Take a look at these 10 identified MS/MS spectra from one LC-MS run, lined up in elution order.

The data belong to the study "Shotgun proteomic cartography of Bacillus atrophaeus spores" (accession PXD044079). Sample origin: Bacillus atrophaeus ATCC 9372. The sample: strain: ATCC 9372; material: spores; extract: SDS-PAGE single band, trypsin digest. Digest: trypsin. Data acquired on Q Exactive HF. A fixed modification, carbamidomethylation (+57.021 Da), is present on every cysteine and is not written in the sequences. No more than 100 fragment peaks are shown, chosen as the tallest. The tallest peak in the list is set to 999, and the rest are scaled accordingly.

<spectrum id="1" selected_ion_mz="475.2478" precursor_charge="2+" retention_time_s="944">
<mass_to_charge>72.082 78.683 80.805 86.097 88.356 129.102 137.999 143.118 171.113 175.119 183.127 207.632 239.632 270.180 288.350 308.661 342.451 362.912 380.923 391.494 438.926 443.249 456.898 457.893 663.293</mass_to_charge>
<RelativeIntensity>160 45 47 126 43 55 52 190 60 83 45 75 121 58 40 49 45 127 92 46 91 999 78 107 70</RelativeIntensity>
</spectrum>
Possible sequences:
  GIVSDM(+15.99)RR - 90%
Molecular formula: C37H68N14O13S
Monoisotopic mass: 948.4811 Da
Mass error: -0.1 ppm
Source protein: DUF2278 family protein (BATR1942_13790, A0ABM5M0W9)
Residues whose order the peaks leave open: G1-I2, S4-R7
Peak annotations: 72.08 -> imm V; 86.10 -> imm L/I; 143.12 -> a2+; 171.11 -> b2+; 175.12 -> y1+; 270.18 -> b3+; 443.25 -> prec-CH4SO++; 663.29 -> y5-NH3+

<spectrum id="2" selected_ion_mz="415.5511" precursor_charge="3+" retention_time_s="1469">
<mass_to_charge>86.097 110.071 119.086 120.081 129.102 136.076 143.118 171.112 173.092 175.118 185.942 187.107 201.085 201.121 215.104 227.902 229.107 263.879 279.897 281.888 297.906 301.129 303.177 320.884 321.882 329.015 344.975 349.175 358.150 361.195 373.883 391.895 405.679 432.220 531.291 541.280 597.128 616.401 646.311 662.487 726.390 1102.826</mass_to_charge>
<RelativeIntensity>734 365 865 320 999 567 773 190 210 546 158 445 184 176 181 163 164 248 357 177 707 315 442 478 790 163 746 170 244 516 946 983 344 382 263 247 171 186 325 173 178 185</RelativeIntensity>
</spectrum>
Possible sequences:
  YHGLKDVEQR - 99%
Molecular formula: C54H85N17O17
Monoisotopic mass: 1243.6309 Da
Mass error: +0.4 ppm
Source protein: Lysine--tRNA ligase (lysS, A0ABN3ZEX4)
Residues whose order the peaks leave open: L4-K5
Peak annotations: 86.10 -> imm L/I; 110.07 -> imm H; 136.08 -> imm Y; 175.12 -> y1+; 301.13 -> b2+; 303.18 -> y2+; 358.15 -> b3+; 361.20 -> y9+++; 432.22 -> y3+; 531.29 -> y4+; 646.31 -> y5+

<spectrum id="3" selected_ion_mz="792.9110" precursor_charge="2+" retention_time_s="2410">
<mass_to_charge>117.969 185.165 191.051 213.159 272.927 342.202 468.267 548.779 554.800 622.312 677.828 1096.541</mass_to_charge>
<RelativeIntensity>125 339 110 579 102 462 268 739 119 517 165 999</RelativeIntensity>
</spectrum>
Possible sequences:
  VIEFPNSSKDVHGR - 90%
Molecular formula: C69H109N21O22
Monoisotopic mass: 1583.8056 Da
Mass error: +1.2 ppm
Source protein: Inosine-5'-monophosphate dehydrogenase (guaB, A0ABM5M3C1)
Residues whose order the peaks leave open: V1-I2, P5-D10, V11-R14
Peak annotations: 185.17 -> a2+; 213.16 -> b2+; 342.20 -> b3+; 468.27 -> y4+; 548.78 -> y10++; 622.31 -> y11++; 677.83 -> y12-H2O++; 1096.54 -> y10+

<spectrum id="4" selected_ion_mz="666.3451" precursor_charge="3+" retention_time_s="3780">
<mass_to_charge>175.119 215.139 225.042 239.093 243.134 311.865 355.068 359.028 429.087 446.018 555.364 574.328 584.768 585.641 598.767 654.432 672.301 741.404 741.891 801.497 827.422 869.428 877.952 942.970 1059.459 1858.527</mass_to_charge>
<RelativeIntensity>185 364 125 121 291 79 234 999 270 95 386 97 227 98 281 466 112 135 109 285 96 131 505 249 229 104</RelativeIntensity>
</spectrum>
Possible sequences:
  LETGDGRSENHFVGPLIR - 90%
Molecular formula: C86H137N27O28
Monoisotopic mass: 1996.0126 Da
Mass error: +0.4 ppm
Source protein: Malonate-semialdehyde dehydrogenase (iolA, A0ABN3Z6U2)
Residues whose order the peaks leave open: L1-E2, G4-D5, G6-N10, G14-I17
Peak annotations: 175.12 -> y1+; 215.14 -> a2+; 243.13 -> b2+; 555.36 -> y5+; 598.77 -> b11++; 654.43 -> y6+; 672.30 -> b12++; 741.40 -> y13++; 801.50 -> y7+; 827.42 -> y15++; 869.43 -> y16-NH3++; 877.95 -> y16++; 1059.46 -> b10+

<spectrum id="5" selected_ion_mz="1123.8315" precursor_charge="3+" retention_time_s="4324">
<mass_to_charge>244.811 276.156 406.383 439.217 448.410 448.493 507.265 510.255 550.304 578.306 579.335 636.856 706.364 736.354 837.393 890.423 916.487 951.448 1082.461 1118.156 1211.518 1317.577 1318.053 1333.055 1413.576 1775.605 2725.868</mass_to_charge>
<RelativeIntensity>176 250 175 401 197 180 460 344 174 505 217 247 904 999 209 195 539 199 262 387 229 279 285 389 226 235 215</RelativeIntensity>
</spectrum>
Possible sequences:
  LGGAAHAQPIKLDYCSNCSDEMNTPEAYEK - 99%
Molecular formula: C141H217N39O51S3
Monoisotopic mass: 3368.4748 Da
Mass error: -0.6 ppm
Source protein: Glucose-6-phosphate 1-dehydrogenase (zwf, A0ABN3ZDJ3)
Residues whose order the peaks leave open: L1-H6, P9-I10, K11-L12, Y14-C18, S19-D20, P25-E26, E29-K30
Peak annotations: 276.16 -> y2+; 439.22 -> y3+; 507.27 -> b6+; 510.26 -> y4+; 550.30 -> a7+; 578.31 -> b7+; 579.34 -> b12++; 636.86 -> b13++; 706.36 -> b8+; 736.35 -> y6+; 837.39 -> y7+; 890.42 -> b17-NH3++; 916.49 -> b10+; 951.45 -> y8+; 1082.46 -> y9+; 1118.16 -> prec-NH3+++; 1211.52 -> y10+; 1317.58 -> b24++; 1413.58 -> y12+

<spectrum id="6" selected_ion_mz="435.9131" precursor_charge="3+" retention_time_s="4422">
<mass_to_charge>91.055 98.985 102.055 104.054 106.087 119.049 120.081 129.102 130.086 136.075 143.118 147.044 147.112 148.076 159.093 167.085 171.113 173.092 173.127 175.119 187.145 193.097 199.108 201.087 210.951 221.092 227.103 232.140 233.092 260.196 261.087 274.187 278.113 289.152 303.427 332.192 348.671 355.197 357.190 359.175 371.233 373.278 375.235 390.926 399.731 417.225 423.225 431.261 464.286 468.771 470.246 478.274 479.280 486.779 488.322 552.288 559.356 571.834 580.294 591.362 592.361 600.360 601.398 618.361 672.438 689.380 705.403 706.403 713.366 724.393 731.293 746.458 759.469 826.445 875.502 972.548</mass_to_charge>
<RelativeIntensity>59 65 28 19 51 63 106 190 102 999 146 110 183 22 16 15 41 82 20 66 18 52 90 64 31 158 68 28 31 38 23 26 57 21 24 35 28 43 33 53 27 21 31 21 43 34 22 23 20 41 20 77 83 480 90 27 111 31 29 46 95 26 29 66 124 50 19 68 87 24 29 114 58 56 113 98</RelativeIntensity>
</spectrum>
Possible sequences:
  YGLPEKMNLIK - 99%
Molecular formula: C60H100N14O16S
Monoisotopic mass: 1304.7162 Da
Mass error: +0.9 ppm
Source protein: Ribonuclease R (rnr, A0ABM5M0Y5)
Residues whose order the peaks leave open: M7-N8
Peak annotations: 102.06 -> imm E; 104.05 -> imm M; 129.10 -> y1-H2O+; 130.09 -> y1-NH3+; 136.08 -> imm Y; 143.12 -> int. GL-CO; 147.11 -> y1+; 171.11 -> int. GL; 187.15 -> y3++; 193.10 -> a2+; 199.11 -> int. PE-CO; 221.09 -> b2+; 227.10 -> int. PE; 260.20 -> y2+; 355.20 -> int. PEK; 359.18 -> int. MNL; 373.28 -> y3+; 478.27 -> y8-NH3++; 486.78 -> y8++; 571.83 -> y10++; 618.36 -> y5+; 713.37 -> int. PEKMNL; 746.46 -> y6+; 875.50 -> y7+; 972.55 -> y8+

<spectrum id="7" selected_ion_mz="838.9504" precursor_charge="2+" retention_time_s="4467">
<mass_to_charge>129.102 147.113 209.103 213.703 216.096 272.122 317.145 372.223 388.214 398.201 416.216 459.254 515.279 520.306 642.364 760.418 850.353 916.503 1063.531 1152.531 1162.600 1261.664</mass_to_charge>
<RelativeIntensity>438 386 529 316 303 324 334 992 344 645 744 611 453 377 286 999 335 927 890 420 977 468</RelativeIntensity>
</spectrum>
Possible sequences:
  VTSGAVVM(+15.99)GVSTLSPAGK - 90%
Molecular formula: C71H125N19O25S
Monoisotopic mass: 1675.8815 Da
Mass error: +2.8 ppm
Source protein: Membrane serine protease Do (BATR1942_18270, A0ABN3ZEK9)
Residues whose order the peaks leave open: V1-A5, G9-V10, S11-L13, P15-G17
Peak annotations: 129.10 -> y1-H2O+; 147.11 -> y1+; 216.10 -> int. SGA; 317.15 -> int. TSGA; 372.22 -> y4+; 388.21 -> a5+; 398.20 -> b5-H2O+; 416.22 -> b5+; 459.25 -> y5+; 515.28 -> b6+; 760.42 -> y8+; 916.50 -> y10+; 1063.53 -> y11+; 1162.60 -> y12+; 1261.66 -> y13+

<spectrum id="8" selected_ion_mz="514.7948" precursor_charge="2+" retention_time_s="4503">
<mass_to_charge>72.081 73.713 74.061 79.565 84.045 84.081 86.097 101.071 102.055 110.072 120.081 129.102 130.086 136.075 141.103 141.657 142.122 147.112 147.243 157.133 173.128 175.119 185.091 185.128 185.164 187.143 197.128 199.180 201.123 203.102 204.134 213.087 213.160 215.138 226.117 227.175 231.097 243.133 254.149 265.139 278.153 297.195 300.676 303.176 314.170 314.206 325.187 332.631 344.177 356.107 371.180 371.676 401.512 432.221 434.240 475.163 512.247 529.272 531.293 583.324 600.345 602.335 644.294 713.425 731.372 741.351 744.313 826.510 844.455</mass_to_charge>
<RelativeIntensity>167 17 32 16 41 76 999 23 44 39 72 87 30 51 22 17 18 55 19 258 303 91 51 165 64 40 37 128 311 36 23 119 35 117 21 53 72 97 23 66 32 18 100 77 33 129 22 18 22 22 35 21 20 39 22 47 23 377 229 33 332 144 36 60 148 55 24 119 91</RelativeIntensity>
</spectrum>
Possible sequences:
  ALIEAPGVMK - 99%
Molecular formula: C46H81N11O13S
Monoisotopic mass: 1027.5736 Da
Mass error: +1.4 ppm
Source protein: Na+/H+ antiporter (BATR1942_03465, A0ABN3ZA87)
Residues whose order the peaks leave open: A1-L2, G7-V8
Peak annotations: 72.08 -> imm V; 84.05 -> imm E-H2O; 84.08 -> imm K-NH3; 86.10 -> imm L/I; 102.06 -> imm E; 129.10 -> y1-H2O+; 130.09 -> y1-NH3+; 147.11 -> y1+; 157.13 -> a2+; 185.13 -> b2+; 226.12 -> int. APG; 254.15 -> int. PGV; 278.15 -> y2+; 314.17 -> int. IEA; 325.19 -> int. APGV; 434.24 -> y4+; 531.29 -> y5+; 602.34 -> y6+; 731.37 -> y7+; 844.46 -> y8+
Probably mixed in: VLTEEDLPDPEQR/3 at m/z 514.25, with 175.12 -> y1+; 213.16 -> b2+; 303.18 -> y2+; 314.21 -> b3+; 432.22 -> y3+; 529.27 -> y4+; 644.29 -> y5+; 741.35 -> y6+

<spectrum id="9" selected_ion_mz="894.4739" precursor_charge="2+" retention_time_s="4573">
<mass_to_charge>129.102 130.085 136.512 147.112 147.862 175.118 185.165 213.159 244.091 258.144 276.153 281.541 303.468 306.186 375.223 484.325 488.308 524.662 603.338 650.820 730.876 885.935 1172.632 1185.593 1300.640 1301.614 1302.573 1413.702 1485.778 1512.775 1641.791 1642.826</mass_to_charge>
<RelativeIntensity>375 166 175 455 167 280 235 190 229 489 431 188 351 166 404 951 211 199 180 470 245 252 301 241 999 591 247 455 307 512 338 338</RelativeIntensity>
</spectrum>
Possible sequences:
  LVDTAGIRETEDIVEK - 90%
Molecular formula: C76H130N20O29
Monoisotopic mass: 1786.9313 Da
Mass error: +1.1 ppm
Source protein: tRNA modification GTPase MnmE (trmE, A0ABM5M3E9)
Residues whose order the peaks leave open: L1-V2, T4-E11
Peak annotations: 129.10 -> y1-H2O+; 130.09 -> y1-NH3+; 147.11 -> y1+; 185.17 -> a2+; 213.16 -> b2+; 258.14 -> y2-H2O+; 276.15 -> y2+; 375.22 -> y3+; 488.31 -> y4+; 603.34 -> y5+; 650.82 -> b12++; 730.88 -> y13++; 1185.59 -> b11+; 1300.64 -> b12+; 1413.70 -> b13+; 1512.78 -> b14+

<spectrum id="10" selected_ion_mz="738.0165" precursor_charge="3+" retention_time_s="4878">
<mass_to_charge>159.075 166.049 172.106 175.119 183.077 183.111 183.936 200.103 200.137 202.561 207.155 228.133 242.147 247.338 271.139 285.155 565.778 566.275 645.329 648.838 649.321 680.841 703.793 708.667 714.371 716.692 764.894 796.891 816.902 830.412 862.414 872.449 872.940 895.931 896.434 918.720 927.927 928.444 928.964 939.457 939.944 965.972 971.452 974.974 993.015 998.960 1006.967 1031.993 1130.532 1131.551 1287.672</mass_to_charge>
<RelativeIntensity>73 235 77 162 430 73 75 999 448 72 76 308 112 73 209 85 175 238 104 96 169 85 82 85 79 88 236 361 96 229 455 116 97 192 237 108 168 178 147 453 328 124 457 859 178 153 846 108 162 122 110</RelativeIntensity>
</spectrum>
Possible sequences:
  AQASMMTMASLEM(+15.99)TNPAVRR - 85%
Molecular formula: C88H154N28O30S4
Monoisotopic mass: 2211.0269 Da
Mass error: +0.4 ppm
Source protein: Spore coat protein (BATR1942_02180, A0ABM5LUP9)
Residues whose order the peaks leave open: A1-Q2, T7-M8, S10-R19
Peak annotations: 172.11 -> a2+; 175.12 -> y1+; 183.08 -> b2-NH3+; 200.10 -> b2+; 271.14 -> b3+; 645.33 -> y11++; 680.84 -> y12++; 764.89 -> y14-CH4SO++; 796.89 -> y14++; 830.41 -> y15-CH4SO++; 862.41 -> y15++; 895.93 -> y16-CH4SO++; 896.43 -> y16-CH4SO++ iso1; 927.93 -> y16++; 971.45 -> y17++; 974.97 -> y18-CH4SO++; 1006.97 -> y18++